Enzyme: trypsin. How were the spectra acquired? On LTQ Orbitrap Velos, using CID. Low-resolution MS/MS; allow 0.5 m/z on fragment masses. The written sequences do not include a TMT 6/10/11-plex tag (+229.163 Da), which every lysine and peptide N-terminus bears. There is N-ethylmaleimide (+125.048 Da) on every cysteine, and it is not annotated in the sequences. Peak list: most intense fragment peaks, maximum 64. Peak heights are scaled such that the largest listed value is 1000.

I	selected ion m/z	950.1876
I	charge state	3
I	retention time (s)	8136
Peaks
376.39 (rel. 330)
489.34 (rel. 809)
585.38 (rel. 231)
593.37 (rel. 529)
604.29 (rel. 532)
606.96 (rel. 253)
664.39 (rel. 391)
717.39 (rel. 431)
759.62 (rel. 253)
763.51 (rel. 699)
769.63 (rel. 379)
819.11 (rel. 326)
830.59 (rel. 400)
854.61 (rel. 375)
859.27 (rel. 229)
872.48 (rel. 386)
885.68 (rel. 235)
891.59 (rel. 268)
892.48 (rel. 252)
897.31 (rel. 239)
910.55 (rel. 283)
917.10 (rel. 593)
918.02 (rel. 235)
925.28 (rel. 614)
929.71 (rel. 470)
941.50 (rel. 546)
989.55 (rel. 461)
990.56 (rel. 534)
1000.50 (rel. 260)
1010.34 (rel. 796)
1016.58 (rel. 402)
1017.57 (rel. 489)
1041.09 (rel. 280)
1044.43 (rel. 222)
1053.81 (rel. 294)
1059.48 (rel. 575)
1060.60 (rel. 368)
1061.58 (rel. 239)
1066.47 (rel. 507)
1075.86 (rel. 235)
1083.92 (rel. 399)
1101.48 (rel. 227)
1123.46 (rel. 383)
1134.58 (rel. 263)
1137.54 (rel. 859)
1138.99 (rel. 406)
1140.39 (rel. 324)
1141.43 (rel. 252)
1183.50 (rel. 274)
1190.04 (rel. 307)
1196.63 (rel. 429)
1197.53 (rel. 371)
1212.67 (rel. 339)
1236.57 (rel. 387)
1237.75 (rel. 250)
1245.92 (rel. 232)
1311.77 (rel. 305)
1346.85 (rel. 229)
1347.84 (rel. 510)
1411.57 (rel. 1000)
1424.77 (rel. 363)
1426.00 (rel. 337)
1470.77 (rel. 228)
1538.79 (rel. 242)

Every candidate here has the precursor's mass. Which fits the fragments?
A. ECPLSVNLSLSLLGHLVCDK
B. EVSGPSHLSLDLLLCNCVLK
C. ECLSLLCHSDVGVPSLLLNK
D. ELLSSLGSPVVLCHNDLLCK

D fits best.

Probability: 99%
Peak annotations:
ion	m/z
y1	376.39
b3	585.38
y2	604.29
b10++	606.96
y3	717.39
y9++	769.63
y10++	819.11
y4	830.59
b6	872.48
y12++	917.10
b16++	1010.34
b8	1016.58
y6	1059.48
y6 iso1	1060.60
b17++	1066.47
y7	1196.63
y7 iso1	1197.53
b10	1212.67
y19++	1245.92
b11	1311.77
y8 or b12	1424.77